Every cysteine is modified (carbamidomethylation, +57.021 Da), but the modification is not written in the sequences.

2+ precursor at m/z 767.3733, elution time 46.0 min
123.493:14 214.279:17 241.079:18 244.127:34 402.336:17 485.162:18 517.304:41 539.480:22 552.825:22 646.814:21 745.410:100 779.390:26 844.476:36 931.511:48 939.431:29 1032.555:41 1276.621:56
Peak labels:
* 241.079 = b2-NH3
* 517.304 = y5
* 745.410 = y7
* 844.476 = y8
* 931.511 = y9
* 1032.555 = y10
* 1276.621 = y12
Top candidate: QEEDTSVVEGLTAR, probability 90%
Molecular formula: C62H104N18O27
Calculated monoisotopic mass: 1532.7318 Da
Protein: Uncharacterized protein (GSPATT00021940001, A0E0F5)
Protein's organism: Paramecium tetraurelia
Measured neutral mass: 1532.732 Da

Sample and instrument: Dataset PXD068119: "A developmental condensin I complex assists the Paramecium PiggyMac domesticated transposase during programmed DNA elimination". The sample derives from Paramecium tetraurelia. Digestion: trypsin. Measurements were performed with timsTOF Pro 2 as the instrument.